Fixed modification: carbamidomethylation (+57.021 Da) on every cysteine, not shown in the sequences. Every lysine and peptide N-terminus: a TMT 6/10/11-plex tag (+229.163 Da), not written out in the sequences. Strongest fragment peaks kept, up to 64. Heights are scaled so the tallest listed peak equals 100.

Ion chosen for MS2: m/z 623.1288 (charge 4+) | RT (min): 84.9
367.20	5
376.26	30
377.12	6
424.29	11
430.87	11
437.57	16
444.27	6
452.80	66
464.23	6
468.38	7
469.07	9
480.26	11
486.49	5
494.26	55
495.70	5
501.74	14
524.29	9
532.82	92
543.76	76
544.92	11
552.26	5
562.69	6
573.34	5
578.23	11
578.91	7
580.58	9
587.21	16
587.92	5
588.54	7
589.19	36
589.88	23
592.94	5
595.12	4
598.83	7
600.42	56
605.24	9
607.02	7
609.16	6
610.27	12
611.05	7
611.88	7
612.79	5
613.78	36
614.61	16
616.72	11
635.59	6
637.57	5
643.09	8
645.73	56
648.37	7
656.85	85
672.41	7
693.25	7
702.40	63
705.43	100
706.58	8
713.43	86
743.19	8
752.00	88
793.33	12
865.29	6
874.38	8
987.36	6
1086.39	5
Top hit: MLASQNIVLILCGNKK - near certain, 99%
Chemical formula: C102[13C]12H200N25[15N]3O28S2
Calculated mass: 2488.4842 Da
Precursor error: +0.8 ppm
Matched intensity: 52%
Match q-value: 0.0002
Protein's organism: Mus musculus
Observed mass: 2488.486 Da
Order taken from the database: M1-N6, N14-K15
Fragment matches: y5^2 (532.82), y9^2 (752.00), b11^2 (713.43), b10^2 (656.85), b8^2 (543.76), y4^2 (452.80), y8^2 (702.40), b9^2 (600.42), y1 (376.26), y9^3 (501.74), b12^2 (793.33), y3^2 (424.29), y8^3 (469.07), b6 (874.38), y1 isotope (377.12)

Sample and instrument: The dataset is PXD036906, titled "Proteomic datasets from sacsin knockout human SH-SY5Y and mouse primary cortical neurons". This sample is of Mus musculus origin. The enzyme used for digestion was trypsin. The fragments were produced by CID. Fragment masses are of low resolution, good to about 0.5 m/z.